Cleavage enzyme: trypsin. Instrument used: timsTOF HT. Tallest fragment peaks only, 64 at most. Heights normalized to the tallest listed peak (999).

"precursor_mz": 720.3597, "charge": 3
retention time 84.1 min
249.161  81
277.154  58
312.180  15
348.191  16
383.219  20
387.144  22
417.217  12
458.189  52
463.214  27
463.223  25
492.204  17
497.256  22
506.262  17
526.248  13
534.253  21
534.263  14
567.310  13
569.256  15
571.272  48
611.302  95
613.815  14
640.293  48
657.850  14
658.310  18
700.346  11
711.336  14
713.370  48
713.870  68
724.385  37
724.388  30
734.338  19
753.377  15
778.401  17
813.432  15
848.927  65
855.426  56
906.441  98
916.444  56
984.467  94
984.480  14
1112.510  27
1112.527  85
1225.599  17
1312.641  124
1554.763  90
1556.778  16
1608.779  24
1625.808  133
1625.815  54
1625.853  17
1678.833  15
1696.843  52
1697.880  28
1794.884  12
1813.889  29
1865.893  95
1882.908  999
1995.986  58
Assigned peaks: 249.161 a(2); 277.154 b(2); 312.180 y(2); 348.191 b(3); 383.219 y(3); 463.223 b(4); 497.256 y(4); 506.262 a(5); 534.253 b(5); 611.302 y(5); 713.370 y(12)(2+); 713.870 y(12)(2+) iso1; 724.385 y(6); 734.338 b(7); 848.927 y(15)(2+); 855.426 y(7); 906.441 y(16)(2+); 916.444 b(9)-H2O; 984.467 y(8); 1112.527 y(9); 1225.599 y(10); 1312.641 y(11); 1554.763 y(13); 1608.779 y(14)-NH3; 1625.808 y(14); 1678.833 y(15)-H2O; 1696.843 y(15); 1865.893 y(17)-NH3; 1882.908 y(17); 1995.986 y(18)
Top hit: YIADAAEISIQEMLNNAHR (confidence 99%)
Monoisotopic mass: 2158.0477 Da; Precursor error: +4.4 ppm; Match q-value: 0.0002; Measured neutral mass: 2158.057 Da; Order not shown by the fragments: H18-R19